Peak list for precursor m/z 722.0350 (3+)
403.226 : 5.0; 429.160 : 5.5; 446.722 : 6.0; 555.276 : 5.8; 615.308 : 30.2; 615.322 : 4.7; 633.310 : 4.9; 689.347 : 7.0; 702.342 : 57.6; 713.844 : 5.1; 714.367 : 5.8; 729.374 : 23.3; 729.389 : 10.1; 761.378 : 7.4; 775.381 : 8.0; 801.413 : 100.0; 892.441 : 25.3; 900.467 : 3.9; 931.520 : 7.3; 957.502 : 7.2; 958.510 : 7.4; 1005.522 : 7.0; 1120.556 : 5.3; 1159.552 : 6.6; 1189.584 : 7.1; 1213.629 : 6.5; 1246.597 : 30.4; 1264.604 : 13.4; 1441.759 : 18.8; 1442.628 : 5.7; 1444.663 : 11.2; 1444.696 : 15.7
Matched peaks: 403.226 is y_3+; 615.308 is y_5+; 702.342 is y_6+; 801.413 is y_7+; 900.467 is y_8+; 957.502 is y_9+; 1159.552 is y_11+; 729.374 is b_7+; 892.441 is b_8+; 446.722 is b_8++; 1005.522 is b_9+; 1120.556 is b_10+; 1264.604 is b_12+; 775.381 is b_15++; 1189.584 is b_11-H2O+; 1246.597 is b_12-H2O+; 429.160 is int SPDE; 958.510 is y_9+ iso1
Leading candidate: KAATDEIYIN(deam)SGVVSPDEVR (prob. 98%)
Modified residues: deamidation on N10 | Chemical formula: C93H150N24O35 | Calculated mass: 2163.0695 Da | Backbone bonds with an ion: 10 of 19 | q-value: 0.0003 | From protein: Uncharacterized protein (A0A6M4B9T0) | Measured neutral mass: 2163.083 Da

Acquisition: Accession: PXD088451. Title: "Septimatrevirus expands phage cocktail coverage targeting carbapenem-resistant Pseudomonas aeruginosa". Enzymatic digestion was performed using trypsin. These spectra were measured on timsTOF HT.